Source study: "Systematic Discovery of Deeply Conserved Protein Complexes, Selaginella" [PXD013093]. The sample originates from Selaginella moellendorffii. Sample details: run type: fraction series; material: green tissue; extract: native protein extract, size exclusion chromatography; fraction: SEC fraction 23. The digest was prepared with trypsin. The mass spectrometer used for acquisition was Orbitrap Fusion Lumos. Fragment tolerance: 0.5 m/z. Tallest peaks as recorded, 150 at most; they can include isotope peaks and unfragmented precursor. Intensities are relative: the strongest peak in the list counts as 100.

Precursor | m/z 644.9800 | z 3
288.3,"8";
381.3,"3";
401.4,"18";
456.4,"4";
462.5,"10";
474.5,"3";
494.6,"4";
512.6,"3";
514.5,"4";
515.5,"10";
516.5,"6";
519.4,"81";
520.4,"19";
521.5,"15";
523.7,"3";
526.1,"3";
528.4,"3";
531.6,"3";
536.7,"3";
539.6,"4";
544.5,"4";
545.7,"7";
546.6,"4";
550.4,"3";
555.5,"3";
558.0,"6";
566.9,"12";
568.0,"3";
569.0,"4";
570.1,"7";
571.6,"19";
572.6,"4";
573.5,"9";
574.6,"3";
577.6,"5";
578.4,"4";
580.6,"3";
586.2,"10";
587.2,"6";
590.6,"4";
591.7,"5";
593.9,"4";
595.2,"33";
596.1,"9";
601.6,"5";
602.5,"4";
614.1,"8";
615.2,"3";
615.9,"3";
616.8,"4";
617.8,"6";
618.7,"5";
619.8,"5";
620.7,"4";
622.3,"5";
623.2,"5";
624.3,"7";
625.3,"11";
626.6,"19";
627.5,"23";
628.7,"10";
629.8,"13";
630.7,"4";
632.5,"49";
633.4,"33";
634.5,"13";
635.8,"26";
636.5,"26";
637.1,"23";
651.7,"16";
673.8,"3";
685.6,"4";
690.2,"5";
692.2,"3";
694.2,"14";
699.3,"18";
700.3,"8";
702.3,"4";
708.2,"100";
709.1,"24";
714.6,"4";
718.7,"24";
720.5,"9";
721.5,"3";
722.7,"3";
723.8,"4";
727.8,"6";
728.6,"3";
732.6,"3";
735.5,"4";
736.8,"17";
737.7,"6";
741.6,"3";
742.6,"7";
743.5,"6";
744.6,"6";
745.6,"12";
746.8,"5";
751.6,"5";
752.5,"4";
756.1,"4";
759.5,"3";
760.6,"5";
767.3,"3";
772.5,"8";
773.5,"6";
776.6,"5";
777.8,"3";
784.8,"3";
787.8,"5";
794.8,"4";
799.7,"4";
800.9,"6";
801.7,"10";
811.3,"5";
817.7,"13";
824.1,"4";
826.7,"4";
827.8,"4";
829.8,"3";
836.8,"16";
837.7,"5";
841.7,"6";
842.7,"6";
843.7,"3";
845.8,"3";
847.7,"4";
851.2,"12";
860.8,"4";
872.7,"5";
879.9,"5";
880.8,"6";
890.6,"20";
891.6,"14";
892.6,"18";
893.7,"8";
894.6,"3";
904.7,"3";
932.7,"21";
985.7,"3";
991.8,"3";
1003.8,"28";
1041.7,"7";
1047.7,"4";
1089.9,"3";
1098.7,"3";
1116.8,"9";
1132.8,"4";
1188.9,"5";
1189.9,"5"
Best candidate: YGFHGTSYQFLLGEASR [firm]
Formula: C89H125N23O26
Theoretical neutral mass: 1931.9166 Da
Error: +0.8 ppm
Matched intensity: 30%
Backbone bonds with an ion: 7 of 16
Precursor neutral mass: 1931.918 Da
Annotated peaks: 462.5 -> y4+; 519.4 -> y5+; 632.5 -> y6+; 745.6 -> y7+; 892.6 -> y8+; 635.8 -> y11++; 595.2 -> b10++; 651.7 -> b11++; 708.2 -> b12++; 736.8 -> b13++; 836.8 -> b15++; 520.4 -> y5+ isotope; 746.8 -> y7+ isotope; 893.7 -> y8+ isotope